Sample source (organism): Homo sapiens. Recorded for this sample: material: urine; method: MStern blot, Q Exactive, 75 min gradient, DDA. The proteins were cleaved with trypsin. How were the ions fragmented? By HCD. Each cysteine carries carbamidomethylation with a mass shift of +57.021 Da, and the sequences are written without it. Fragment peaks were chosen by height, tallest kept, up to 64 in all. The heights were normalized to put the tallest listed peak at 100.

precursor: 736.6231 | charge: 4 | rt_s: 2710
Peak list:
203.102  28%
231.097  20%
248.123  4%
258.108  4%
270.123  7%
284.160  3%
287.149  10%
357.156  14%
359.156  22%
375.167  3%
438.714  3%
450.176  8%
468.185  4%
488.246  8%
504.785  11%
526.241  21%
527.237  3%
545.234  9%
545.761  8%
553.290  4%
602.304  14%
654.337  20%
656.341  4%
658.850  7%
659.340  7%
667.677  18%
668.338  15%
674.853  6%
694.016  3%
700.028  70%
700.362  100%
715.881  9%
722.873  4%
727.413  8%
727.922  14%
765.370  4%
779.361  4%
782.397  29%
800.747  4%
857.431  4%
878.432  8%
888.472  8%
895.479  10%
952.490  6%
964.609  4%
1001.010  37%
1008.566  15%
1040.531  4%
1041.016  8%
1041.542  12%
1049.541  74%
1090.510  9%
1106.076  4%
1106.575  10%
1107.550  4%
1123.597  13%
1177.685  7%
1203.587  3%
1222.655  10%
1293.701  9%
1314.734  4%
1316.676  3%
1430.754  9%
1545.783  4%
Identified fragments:
526.241: y4
654.337: y5 +K
782.397: y6 +Q
895.479: y7 +I
1008.566: y8 +L
504.785: y8(2+)
1123.597: y9 +D
1222.655: y10 +V
1293.701: y11 +A
1430.754: y12 +H
715.881: y12(2+)
1545.783: y13 +D
952.490: y16(2+) +ETK
1001.010: y17(2+) +P
667.677: y17(3+)
1049.541: y18(2+) +P
700.028: y18(3+)
1106.076: y19(2+) +L
231.097: b2 +TE
359.156: b3 +Q
545.234: b4 +W
765.370: y6-NH3
1106.575: y9-NH3
553.290: y9-H2O(2+)
1040.531: y18-H2O(2+)
1041.016: y18-NH3(2+)
203.102: a2
258.108: internal-EQ
357.156: internal-WST-H2O
375.167: internal-WST
488.246: internal-WSTL
700.362: y18(3+) isotope
Proposed sequence: TEQWSTLPPETKDHAVDLIQKGYMR - 99%
Formula: C130H203N35O41S | Calculated mass: 2942.4596 Da | Bonds covered: 17 of 24